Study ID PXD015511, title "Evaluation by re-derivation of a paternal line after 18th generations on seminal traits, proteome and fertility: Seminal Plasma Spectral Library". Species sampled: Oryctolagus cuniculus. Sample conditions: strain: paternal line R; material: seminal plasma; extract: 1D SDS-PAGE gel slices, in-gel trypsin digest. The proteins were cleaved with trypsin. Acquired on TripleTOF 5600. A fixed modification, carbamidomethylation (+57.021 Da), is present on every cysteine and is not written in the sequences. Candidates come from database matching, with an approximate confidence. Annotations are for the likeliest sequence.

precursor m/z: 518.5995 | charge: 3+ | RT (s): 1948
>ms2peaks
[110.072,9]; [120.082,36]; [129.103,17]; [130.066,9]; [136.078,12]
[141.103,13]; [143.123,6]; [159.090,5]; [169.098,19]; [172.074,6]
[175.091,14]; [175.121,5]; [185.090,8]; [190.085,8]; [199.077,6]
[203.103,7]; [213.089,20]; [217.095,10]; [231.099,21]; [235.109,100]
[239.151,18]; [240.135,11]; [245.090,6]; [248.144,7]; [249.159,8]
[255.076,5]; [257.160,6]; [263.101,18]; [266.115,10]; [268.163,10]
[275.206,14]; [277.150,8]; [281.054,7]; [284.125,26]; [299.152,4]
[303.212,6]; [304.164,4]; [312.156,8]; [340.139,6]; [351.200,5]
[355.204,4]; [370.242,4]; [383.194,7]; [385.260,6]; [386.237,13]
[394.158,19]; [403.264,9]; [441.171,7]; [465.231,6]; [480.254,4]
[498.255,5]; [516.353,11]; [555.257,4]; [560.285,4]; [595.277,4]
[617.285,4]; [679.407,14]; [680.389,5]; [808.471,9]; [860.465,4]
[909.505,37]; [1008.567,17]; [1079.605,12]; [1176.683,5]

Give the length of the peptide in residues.
13 residues in total.

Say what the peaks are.
235.109 a2, 909.505 y7, 120.082 immonium F, 284.125 internal DPA, 394.158 internal TEY, 263.101 b2, 129.103 y1-H2O, 1008.567 y8, 679.407 y5, 275.206 y2, 386.237 y3-NH3, 1079.605 y9, 136.078 immonium Y, 516.353 y4, 268.163 internal PAV, 403.264 y3, 808.471 y6, 257.160 internal QK, 245.090 b2-H2O, 1176.683 y10, 498.255 internal PAVTE, 480.254 y12^3, 370.242 internal IQK

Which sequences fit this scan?
DFDPAVTEYIQKK
Reliability: 0.99